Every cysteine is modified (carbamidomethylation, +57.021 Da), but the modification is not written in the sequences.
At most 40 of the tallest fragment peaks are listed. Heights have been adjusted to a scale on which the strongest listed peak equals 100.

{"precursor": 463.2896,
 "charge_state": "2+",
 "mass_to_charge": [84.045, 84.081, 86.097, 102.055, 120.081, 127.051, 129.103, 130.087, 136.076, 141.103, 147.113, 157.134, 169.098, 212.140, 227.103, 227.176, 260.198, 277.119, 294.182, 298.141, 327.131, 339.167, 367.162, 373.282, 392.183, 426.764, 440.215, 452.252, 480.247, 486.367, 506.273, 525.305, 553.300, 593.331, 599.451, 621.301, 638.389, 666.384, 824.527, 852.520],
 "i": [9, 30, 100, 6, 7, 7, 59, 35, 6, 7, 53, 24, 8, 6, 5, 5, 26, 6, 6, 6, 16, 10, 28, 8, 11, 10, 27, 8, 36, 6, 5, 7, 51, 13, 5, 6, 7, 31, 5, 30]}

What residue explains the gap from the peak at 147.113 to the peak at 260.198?
The interval measures 113.085 and matches leucine or isoleucine (L/I), residue mass 113.084.

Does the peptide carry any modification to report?
Yes, list acetylation on the N-terminus and cyclisation to pyroglutamate on E1.

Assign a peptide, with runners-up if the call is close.
(ac)-E(pyro)SKALLLK, secure, 99%

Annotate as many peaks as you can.
Imm-K-NH3 84.081
Imm-L/I 86.097
y1-H2O 129.103
y1-NH3 130.087
y1 147.113
internal LL 227.176
y2 260.198
y3 373.282
b4 440.215
y4 486.367
a5 525.305
b5 553.300
a6 638.389
b6 666.384